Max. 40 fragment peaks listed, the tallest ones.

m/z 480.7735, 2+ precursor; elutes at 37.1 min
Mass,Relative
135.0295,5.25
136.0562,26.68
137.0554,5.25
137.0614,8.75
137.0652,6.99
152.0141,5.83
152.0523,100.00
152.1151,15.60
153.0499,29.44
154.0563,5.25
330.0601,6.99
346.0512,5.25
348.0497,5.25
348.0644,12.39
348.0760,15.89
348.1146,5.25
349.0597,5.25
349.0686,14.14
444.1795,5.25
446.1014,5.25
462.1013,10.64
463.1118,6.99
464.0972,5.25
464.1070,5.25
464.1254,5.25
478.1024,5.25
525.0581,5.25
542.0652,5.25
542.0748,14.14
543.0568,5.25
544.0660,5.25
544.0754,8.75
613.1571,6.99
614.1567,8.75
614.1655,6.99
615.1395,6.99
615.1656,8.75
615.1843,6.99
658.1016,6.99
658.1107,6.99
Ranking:
  ADKVEASLK (tentative)
Neutral mass: 959.532 Da
Assignments: -

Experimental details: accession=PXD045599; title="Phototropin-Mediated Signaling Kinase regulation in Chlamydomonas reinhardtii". Sample species: Chlamydomonas reinhardtii. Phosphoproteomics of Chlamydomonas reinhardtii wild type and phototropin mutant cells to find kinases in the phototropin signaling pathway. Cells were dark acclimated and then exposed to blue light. Protein digestion was performed with trypsin. Measured on TripleTOF 5600.